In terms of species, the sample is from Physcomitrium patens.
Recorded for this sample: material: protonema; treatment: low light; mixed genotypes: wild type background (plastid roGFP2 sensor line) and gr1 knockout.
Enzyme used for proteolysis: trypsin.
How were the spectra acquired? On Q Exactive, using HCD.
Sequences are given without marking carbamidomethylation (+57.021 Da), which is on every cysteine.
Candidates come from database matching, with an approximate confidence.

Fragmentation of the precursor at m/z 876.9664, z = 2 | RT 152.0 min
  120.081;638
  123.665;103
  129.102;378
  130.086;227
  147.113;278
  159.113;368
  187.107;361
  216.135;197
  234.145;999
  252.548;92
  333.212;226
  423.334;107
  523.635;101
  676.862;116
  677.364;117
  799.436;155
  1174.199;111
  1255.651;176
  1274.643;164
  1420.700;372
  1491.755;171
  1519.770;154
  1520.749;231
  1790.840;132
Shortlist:
1. SVVDELRPEFTFVSK | 90%
Elemental formula: C80H125N19O25
Observed mass: 1751.918 Da
Peak assignments: 234.15 y2; 120.08 immonium F; 129.10 y1-H2O; 1420.70 b12; 159.11 a2; 187.11 b2; 147.11 y1; 130.09 y1-NH3; 333.21 y3; 216.14 y2-H2O; 799.44 b7; 1519.77 b13; 677.36 y11^2 isotope; 676.86 y11^2